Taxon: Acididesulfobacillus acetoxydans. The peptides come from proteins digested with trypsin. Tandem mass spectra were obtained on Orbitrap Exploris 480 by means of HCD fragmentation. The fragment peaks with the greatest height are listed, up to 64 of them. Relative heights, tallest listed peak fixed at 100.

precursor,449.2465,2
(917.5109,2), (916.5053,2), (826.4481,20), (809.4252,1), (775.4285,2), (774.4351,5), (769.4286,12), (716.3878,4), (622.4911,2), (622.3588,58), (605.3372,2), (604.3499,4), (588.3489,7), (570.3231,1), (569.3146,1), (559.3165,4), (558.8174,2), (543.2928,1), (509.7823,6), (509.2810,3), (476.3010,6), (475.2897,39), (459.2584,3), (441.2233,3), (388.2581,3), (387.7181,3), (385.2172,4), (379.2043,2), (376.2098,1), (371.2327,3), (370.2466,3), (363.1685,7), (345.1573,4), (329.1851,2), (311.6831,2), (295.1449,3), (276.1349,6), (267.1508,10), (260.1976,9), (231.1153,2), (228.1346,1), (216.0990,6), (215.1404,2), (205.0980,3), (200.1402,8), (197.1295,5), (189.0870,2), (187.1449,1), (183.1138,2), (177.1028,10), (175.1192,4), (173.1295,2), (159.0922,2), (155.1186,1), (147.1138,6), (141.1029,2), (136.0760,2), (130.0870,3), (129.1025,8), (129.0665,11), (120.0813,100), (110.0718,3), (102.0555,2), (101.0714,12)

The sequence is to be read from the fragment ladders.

Charge 2+ and m/z 449.2465 put the neutral mass of the precursor at 896.478 Da.

y series, reading in from the C-terminus, initial value water plus a proton (19.018):
y1 147.1138: +128.0960 = K
y2 260.1976: +113.0838 = L/I
y3 388.2581: +128.0605 = Q
y4 475.2897: +87.0316 = S
y5 622.3588: +147.0691 = F
y6 769.4286: +147.0698 = F
y7 826.4481: +57.0195 = G
Step from the last y ion to MH+: 71.04 = A

b ions: N-terminus first, starting mass one proton (1.007):
b(n) 129.0665: +128.0592 = a mass that would fit Q, or A + G
b(n) 276.1349: +147.0684 = F

Spectrum assigned to AGFFSQLK (calc. 896.476 Da). These steps cannot tell L from I.

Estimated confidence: firm, 99%
Fragment ions: 120.0813 imm(F), 622.3588 y5, 475.2897 y4, 826.4481 y7, 101.0714 a2, 769.4286 y6, 129.0665 b2, 267.1508 internal FF-CO, 177.1028 internal GF-CO, 260.1976 y2, 129.1025 y1-H2O, 363.1685 internal FSQ, 276.1349 b3, 216.0990 internal SQ, 147.1138 y1, 385.2172 y6++, 604.3499 y5-H2O, 345.1573 internal FSQ-H2O, 130.0870 y1-NH3, 371.2327 y3-NH3, 388.2581 y3, 370.2466 y3-H2O, 205.0980 internal GF, 295.1449 internal FF, 329.1851 internal SQL, 605.3372 y5-NH3, 311.6831 y5++, 809.4252 y7-NH3, 376.2098 y6-H2O++
Further peaks fit a co-eluting peptide: NIVTSLFKHER (3+), giving 175.1192 y1, 228.1346 b2, 441.2233 y3, 569.3146 y4, 716.3878 y5, 916.5053 y7